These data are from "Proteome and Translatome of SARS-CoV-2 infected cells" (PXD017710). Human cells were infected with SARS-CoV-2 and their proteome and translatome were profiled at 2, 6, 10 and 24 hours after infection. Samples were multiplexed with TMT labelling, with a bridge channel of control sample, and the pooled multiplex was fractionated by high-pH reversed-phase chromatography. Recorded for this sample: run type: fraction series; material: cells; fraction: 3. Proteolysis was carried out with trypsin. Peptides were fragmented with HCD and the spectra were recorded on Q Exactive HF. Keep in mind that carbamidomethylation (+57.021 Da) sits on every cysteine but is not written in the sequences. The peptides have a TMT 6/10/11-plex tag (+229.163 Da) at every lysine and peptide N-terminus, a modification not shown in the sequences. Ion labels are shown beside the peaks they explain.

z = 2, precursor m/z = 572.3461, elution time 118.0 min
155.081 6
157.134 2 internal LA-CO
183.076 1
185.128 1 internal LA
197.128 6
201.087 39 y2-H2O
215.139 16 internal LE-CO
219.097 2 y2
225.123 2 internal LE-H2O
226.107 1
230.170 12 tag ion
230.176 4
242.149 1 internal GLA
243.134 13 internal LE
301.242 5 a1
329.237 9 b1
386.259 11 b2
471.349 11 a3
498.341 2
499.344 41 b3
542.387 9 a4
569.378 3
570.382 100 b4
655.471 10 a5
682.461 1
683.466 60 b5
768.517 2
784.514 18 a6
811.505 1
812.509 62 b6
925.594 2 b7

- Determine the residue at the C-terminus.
  A (alanine).

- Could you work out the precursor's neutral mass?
  Result 1142.678 Da; calc: (m/z − 1.00728) × 2.

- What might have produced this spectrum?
  1) VGLALELEA: 99%

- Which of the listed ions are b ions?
  b1, b2, b3, b4, b5, b6 and b7.

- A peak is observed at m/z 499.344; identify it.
  The signal at m/z 499.344 corresponds to b3, namely the first 3 residues (VGL), charge 1+.